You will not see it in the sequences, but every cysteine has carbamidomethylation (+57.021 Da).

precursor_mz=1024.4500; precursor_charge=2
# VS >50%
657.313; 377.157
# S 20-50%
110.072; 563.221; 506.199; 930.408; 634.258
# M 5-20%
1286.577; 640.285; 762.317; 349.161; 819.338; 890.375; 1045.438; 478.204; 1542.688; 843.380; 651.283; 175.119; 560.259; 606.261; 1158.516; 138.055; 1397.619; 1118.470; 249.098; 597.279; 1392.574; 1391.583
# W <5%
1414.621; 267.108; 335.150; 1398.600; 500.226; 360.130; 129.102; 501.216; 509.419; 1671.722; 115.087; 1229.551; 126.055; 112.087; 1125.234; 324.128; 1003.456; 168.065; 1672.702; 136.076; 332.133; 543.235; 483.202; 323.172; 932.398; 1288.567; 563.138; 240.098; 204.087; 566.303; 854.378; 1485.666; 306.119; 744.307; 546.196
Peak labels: 175.119: y1 | 335.150: y2 | 560.259: y4 | 657.313: y5 | 843.380: y7 | 930.408: y8 | 1045.438: y9 | 1158.516: y10 | 1229.551: y11 | 1286.577: y12 | 1414.621: y13 | 1485.666: y14 | 1542.688: y15 | 1671.722: y16 | 240.098: b2 | 377.157: b3 | 506.199: b4 | 563.221: b5 | 634.258: b6 | 762.317: b7 | 819.338: b8 | 890.375: b9 | 1003.456: b10 | 1391.583: b14 | 543.235: y4-NH3 | 640.285: y5-NH3 | 1397.619: y13-NH3 | 360.130: b3-NH3 | 546.196: b5-NH3 | 744.307: b7-H2O | 349.161: a3 | 478.204: a4 | 606.261: a6 | 249.098: int HE-H2O | 267.108: int HE | 306.119: int HEG-H2O | 323.172: int PPQ | 324.128: int HEG | 483.202: int PPQC | 110.072: imm. H | 112.087: imm. R-NH3 | 1392.574: b14 M+1
Candidate peptides: {"(pyro)-QQHEGAQGALDSGEPPQCR": 0.99}
Mods: cyclisation to pyroglutamate on the N-terminus; Monoisotopic mass: 2046.8814 Da; Error: +2.0 ppm; Matched intensity: 88%; Protein match: Lymphocyte-specific protein 1 (LSP1, P33241); Stretches of unproven order: Q1-Q2, G13-E14, P16-Q17

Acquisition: Sample source (organism): Homo sapiens. Experimental condition: material: peripheral blood mononuclear cells; treatment: inflammatory stimulation; extract: nuclear proteins; method: Q Exactive LC-MS/MS. enzyme=trypsin. Fragmentation was done with HCD.